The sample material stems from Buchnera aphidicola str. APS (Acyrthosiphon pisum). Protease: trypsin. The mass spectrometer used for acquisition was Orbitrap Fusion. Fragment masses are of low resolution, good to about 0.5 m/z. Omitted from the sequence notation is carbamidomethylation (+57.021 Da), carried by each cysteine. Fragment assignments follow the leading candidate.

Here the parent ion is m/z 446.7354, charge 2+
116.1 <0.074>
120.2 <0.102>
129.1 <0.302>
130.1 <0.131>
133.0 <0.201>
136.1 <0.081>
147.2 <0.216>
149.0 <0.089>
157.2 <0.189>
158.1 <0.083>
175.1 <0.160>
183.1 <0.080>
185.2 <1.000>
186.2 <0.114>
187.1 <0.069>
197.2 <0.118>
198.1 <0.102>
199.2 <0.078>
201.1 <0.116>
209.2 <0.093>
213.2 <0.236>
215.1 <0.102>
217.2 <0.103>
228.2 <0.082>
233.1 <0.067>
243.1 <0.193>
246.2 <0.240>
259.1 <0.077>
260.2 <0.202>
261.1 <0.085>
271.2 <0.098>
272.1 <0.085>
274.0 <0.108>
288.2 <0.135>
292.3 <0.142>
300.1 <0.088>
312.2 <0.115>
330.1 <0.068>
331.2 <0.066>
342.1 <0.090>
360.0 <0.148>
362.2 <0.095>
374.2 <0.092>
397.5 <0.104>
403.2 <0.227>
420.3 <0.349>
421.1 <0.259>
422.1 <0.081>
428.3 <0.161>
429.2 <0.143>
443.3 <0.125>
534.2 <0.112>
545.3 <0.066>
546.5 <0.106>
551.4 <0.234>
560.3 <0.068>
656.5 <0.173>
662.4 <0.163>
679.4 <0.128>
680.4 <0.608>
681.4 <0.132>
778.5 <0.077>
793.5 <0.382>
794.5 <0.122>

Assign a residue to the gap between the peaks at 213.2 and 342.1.
The two peaks differ by 128.9; this matches glutamate (E), residue mass 129.0.

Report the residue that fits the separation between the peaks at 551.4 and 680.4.
Here the gap is 129.0, a match for glutamate (E) with its residue mass of 129.0.

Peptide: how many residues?
Number of residues: 7.

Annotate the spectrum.
y1 +K (147.2), y2 +L (260.2), y3 +C (420.3), y4 +M (551.4), y5 +E (680.4), y6 +L (793.5), b2 +VL (213.2), b3 +E (342.1), y1-H2O (129.1), y5-H2O (662.4), a2 (185.2), y5 isotope (681.4), y6 isotope (794.5)

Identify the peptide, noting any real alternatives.
1. VLEMCLK (99%)

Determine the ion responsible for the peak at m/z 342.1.
That peak, m/z 342.1, is b3: the first 3 residues (VLE), charge 1+.

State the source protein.
Serine hydroxymethyltransferase (glyA, P57376), residues 406 to 412.

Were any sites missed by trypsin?
There are none.

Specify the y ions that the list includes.
y1, y2, y3, y4, y5 and y6.